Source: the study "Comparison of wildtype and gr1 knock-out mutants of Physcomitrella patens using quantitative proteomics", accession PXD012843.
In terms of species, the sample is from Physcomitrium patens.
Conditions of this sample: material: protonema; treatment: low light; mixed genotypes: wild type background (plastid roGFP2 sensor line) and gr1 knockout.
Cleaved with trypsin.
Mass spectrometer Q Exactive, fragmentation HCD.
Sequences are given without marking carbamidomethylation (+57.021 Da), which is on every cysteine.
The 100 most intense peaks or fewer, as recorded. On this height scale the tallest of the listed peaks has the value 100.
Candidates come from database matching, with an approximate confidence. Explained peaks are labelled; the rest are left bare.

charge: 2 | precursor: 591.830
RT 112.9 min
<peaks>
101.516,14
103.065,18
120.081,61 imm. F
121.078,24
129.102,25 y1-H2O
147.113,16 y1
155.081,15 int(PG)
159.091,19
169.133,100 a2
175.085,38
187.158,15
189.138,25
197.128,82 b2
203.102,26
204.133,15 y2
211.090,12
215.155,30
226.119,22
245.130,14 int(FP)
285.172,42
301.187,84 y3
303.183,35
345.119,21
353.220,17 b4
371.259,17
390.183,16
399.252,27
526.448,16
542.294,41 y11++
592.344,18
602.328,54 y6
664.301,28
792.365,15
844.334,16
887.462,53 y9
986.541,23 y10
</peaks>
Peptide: VPVGVEPGFPGK
Chance of being right: 99%
Mods: none
Chemical formula: C56H87N13O15
Organism: Physcomitrium patens
Residues the ladder does not order: V5-E6, P7-F9